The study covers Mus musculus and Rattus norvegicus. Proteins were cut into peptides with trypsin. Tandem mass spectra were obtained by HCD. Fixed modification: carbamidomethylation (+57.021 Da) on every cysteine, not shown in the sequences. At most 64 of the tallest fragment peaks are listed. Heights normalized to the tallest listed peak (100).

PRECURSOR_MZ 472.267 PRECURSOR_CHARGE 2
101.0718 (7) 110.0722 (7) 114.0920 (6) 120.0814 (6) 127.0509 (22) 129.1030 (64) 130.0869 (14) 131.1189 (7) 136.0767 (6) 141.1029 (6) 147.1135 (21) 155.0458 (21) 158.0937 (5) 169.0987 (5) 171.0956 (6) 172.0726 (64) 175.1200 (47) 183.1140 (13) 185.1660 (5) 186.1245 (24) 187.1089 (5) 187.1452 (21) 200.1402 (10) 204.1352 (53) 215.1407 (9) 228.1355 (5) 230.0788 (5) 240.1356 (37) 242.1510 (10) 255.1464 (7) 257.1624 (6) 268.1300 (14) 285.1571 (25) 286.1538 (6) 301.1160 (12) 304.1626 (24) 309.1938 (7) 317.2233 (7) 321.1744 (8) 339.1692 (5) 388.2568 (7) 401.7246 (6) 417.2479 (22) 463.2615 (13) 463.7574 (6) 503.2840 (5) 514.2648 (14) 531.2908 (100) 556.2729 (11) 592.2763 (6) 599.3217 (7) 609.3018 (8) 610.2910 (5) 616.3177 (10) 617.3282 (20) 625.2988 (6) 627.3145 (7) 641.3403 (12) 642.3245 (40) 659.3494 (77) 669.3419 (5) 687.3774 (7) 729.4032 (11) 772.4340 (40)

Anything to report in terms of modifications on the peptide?
Yes, it carries formylation on the N-terminus.

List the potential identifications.
[+27.9949]-IGKNDAIGK
Est. probability: 90%

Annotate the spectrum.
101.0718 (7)[none] 110.0722 (7)[none] 114.0920 (6)[a1] 120.0814 (6)[none] 127.0509 (22)[none] 129.1030 (64)[y1-H2O] 130.0869 (14)[y1-NH3] 131.1189 (7)[none] 136.0767 (6)[none] 141.1029 (6)[none] 147.1135 (21)[y1] 155.0458 (21)[none] 158.0937 (5)[none] 169.0987 (5)[none] 171.0956 (6)[none] 172.0726 (64)[none] 175.1200 (47)[none] 183.1140 (13)[none] 185.1660 (5)[none] 186.1245 (24)[y2-H2O] 187.1089 (5)[y2-NH3] 187.1452 (21)[none] 200.1402 (10)[none] 204.1352 (53)[y2] 215.1407 (9)[none] 228.1355 (5)[none] 230.0788 (5)[none] 240.1356 (37)[none] 242.1510 (10)[none] 255.1464 (7)[none] 257.1624 (6)[none] 268.1300 (14)[none] 285.1571 (25)[none] 286.1538 (6)[none] 301.1160 (12)[none] 304.1626 (24)[none] 309.1938 (7)[b3-H2O] 317.2233 (7)[y3] 321.1744 (8)[none] 339.1692 (5)[none] 388.2568 (7)[y4] 401.7246 (6)[y8++] 417.2479 (22)[none] 463.2615 (13)[precursor-H2O++] 463.7574 (6)[precursor-NH3++] 503.2840 (5)[y5] 514.2648 (14)[none] 531.2908 (100)[none] 556.2729 (11)[b5] 592.2763 (6)[none] 599.3217 (7)[y6-H2O] 609.3018 (8)[b6-H2O] 610.2910 (5)[b6-NH3] 616.3177 (10)[none] 617.3282 (20)[y6] 625.2988 (6)[none] 627.3145 (7)[b6] 641.3403 (12)[none] 642.3245 (40)[none] 659.3494 (77)[none] 669.3419 (5)[none] 687.3774 (7)[none] 729.4032 (11)[none] 772.4340 (40)[none]

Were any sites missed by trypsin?
1 altogether: after K3.

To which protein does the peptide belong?
Synaptotagmin-1 (Syt1, P46096, Mus musculus), residues 367 to 375; it is shared, with other genes numbering 1.